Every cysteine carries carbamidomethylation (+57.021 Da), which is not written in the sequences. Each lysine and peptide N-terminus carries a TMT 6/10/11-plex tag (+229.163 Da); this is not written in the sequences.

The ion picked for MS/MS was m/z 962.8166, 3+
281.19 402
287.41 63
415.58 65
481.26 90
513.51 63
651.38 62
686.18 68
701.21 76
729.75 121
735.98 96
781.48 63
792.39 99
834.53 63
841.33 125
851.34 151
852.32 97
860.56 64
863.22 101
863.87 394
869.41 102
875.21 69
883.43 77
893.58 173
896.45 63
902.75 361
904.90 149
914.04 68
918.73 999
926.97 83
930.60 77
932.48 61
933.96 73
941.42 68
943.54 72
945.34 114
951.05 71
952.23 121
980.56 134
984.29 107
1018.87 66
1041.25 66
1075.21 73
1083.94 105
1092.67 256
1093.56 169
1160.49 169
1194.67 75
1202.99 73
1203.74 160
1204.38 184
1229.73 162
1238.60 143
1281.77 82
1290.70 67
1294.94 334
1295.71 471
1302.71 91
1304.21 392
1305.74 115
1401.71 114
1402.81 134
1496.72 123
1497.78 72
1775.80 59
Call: GILDYTAEPIVSSDIVGCQASSIFD [0.90]
Elemental formula: C124[13C]4H201N28[15N]O44S | Calculated monoisotopic mass: 2885.4207 Da | Backbone bonds with an ion: 11 of 24 | Precursor neutral mass: 2885.428 Da | Order taken from the database: D4-E8, P9-I10, S12-I15, C18-A20, S22-I23, F24-D25
Interpreted peaks: 281.19 y2; 481.26 y4; 984.29 y9; 287.41 b1; 513.51 b3; 1092.67 b8; 1302.71 b10; 1401.71 b11; 902.75 b15++; 952.23 b16++; 980.56 b17++; 1160.49 b20++; 1203.74 b21++; 735.98 b12-H2O++; 893.58 b15-H2O++; 1194.67 b21-H2O++; 1294.94 b23-H2O++; 1238.60 b22-H2O++ or b22-NH3++; 1093.56 b8 isotope

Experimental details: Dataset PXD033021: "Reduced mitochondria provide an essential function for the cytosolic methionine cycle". The material is from Paratrimastix pyriformis. Recorded for this sample: material: cells; tmt channels: differential centrifugation subcellular fractions (LOPIT). Protein digestion was performed with trypsin. Recorded with CID fragmentation (instrument: Orbitrap Fusion). MS2 resolution: low (0.5 m/z tolerance).